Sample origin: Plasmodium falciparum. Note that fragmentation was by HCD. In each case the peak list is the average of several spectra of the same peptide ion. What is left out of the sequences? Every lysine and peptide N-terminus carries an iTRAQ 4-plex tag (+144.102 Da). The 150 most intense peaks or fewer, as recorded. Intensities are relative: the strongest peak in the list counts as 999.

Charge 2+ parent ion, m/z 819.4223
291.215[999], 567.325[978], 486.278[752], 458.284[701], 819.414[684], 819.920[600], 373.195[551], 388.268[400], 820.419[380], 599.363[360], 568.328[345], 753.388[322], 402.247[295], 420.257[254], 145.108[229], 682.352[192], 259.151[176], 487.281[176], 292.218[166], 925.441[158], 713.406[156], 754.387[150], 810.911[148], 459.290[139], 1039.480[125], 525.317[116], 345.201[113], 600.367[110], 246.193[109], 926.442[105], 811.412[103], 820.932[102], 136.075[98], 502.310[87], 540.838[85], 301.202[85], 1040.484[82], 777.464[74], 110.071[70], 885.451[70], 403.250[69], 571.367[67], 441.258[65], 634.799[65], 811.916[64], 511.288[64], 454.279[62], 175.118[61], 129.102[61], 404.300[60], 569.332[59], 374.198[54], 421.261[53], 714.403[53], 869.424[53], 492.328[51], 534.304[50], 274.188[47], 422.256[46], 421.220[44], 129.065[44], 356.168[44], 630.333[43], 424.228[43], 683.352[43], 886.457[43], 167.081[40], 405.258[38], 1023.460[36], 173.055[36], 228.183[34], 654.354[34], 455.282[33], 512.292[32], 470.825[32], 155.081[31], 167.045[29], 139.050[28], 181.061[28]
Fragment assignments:
291.215 y1
567.325 y3
486.278 b3
458.284 a3
819.414 precursor^2
819.920 precursor^2 13C
373.195 b2
820.419 precursor^2 13C2
599.363 b4
568.328 y3 13C
753.388 y5
402.247 y2-H2O
420.257 y2
145.108 cleaved tag
682.352 y4
259.151 b1
487.281 b3 13C
292.218 y1 13C
925.441 y7
713.406 b5
754.387 y5 13C
810.911 precursor-NH3^2
459.290 a3 13C
1039.480 y8
345.201 a2
600.367 b4 13C
926.442 y7 13C
811.412 precursor-NH3^2 13C
820.932 precursor^2 13C3
1040.484 y8 13C
885.451 b7
403.250 y2-H2O 13C
571.367 a4
811.916 precursor-NH3^2 13C2
569.332 y3 13C2
374.198 b2 13C
421.261 y2 13C
714.403 b5 13C
274.188 y1-NH3
356.168 b2-NH3
683.352 y4 13C
886.457 b7 13C
173.055 int(GD)
Best candidate: NNILNGDADFEK [confident]
Mods: only the fixed ones